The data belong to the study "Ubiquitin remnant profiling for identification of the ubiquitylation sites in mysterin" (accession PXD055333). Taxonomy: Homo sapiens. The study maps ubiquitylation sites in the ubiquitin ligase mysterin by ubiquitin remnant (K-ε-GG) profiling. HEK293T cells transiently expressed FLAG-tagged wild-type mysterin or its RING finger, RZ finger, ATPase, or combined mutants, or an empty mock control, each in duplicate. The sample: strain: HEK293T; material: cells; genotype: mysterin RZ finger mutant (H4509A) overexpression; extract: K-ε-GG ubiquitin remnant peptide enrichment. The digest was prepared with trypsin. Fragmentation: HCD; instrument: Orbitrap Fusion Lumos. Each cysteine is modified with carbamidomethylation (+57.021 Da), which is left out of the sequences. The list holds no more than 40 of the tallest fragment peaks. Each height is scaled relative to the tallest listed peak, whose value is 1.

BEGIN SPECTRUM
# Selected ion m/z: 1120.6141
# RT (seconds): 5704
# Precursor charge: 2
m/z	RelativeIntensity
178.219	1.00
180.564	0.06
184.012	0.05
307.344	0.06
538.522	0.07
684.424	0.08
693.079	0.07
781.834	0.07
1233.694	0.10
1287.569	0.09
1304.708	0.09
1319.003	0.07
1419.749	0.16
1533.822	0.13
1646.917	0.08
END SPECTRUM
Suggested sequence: AGQPLQLLDASWYLPK[GG]LGR
ID confidence: 60%
Alternatives: something else (confidence 40%)
What each peak is: y(5) at 684.424 | y(9) at 1233.694 | y(10) at 1304.708 | y(11) at 1419.749